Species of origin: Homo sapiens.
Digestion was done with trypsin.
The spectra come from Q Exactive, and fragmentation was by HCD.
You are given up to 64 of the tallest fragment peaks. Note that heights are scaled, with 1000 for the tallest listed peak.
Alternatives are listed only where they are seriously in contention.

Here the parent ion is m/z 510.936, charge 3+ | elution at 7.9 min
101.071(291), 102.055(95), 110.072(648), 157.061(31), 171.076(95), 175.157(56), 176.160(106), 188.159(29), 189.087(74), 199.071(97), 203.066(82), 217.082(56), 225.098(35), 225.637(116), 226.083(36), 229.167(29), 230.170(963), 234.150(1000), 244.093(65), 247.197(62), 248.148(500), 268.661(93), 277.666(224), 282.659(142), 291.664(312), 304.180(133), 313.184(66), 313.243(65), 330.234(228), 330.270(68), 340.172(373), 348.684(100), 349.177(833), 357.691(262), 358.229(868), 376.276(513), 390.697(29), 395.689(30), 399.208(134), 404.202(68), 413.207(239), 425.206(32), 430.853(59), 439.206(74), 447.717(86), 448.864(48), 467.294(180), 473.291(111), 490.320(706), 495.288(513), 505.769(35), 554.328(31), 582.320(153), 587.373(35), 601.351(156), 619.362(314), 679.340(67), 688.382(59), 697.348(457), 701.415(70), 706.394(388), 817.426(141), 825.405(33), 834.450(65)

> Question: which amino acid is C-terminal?
Lysine, written K.

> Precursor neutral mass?
A neutral mass of 1529.786 Da follows from (m/z − 1.00728) × 3.

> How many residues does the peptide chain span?
9 amino acid residues.

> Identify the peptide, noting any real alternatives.
1. (tmt)-QHSDQSENK(tmt) | 0.99

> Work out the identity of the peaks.
376.28 is y1+, 490.32 is y2+, 619.36 is y3+, 706.39 is y4+, 834.45 is y5+, 358.23 is b1+, 495.29 is b2+, 248.15 is b2++, 582.32 is b3+, 291.66 is b3++, 697.35 is b4+, 349.18 is b4++, 825.41 is b5+, 413.21 is b5++, 473.29 is y2-NH3+, 601.35 is y3-H2O+, 688.38 is y4-H2O+, 817.43 is y5-NH3+, 282.66 is b3-H2O++, 679.34 is b4-H2O+, 340.17 is b4-H2O++, 404.20 is b5-H2O++, 447.72 is b6-H2O++, 330.23 is a1+, 467.29 is a2+, 554.33 is a3+, 189.09 is int. SE-CO, 199.07 is int. SE-H2O, 203.07 is int. SD, 217.08 is int. SE, 225.10 is int. HS, 244.09 is int. DQ, 101.07 is imm. Q, 102.06 is imm. E, 110.07 is imm. H, 230.17 is whole tag

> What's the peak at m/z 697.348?
m/z 697.348, ion b4+, the first 4 residues (QHSD), charge 1+.